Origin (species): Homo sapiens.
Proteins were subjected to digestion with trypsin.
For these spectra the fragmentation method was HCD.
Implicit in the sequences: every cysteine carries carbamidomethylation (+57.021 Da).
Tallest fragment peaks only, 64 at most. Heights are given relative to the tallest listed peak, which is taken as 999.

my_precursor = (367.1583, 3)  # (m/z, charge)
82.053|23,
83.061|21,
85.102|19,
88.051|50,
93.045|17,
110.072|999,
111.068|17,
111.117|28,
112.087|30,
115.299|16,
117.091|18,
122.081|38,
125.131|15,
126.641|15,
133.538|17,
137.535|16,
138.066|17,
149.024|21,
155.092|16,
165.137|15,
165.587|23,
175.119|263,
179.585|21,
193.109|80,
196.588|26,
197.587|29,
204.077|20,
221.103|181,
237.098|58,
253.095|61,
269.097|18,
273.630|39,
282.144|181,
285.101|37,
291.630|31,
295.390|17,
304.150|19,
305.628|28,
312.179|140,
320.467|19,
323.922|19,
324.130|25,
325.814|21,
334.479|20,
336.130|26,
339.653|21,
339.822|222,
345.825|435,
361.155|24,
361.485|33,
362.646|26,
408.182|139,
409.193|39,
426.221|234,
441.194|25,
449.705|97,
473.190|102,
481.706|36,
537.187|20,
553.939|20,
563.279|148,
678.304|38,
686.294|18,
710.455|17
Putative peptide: HM(+15.99)HDHNHR (confidence 99%)
Modifications: oxidation on M2 | Molecular formula: C43H62N20O13S | Calculated monoisotopic mass: 1098.4526 Da | Precursor error: +0.4 ppm | Intensity explained: 74% | From protein: Zinc transporter ZIP10 (SLC39A10, Q9ULF5) | Protein positions: 170-177 | Protein's organism: Homo sapiens
Marked peaks:
* 110.07 = Imm-H
* 112.09 = Imm-R-NH3
* 175.12 = y1
* 221.10 = b2-CH4SO
* 253.10 = internal HD
* 269.10 = b4²⁺
* 273.63 = y4-NH3²⁺
* 282.14 = y4²⁺
* 285.10 = b2
* 312.18 = y2
* 339.65 = y5²⁺
* 345.83 = parent-CH4SO³⁺
* 361.16 = parent-H2O³⁺
* 361.49 = parent-NH3³⁺
* 408.18 = y6²⁺
* 409.19 = y3-NH3
* 426.22 = y3
* 449.71 = y7-CH4SO²⁺
* 473.19 = y7-NH3²⁺
* 481.71 = y7²⁺
* 537.19 = b4
* 563.28 = y4
* 678.30 = y5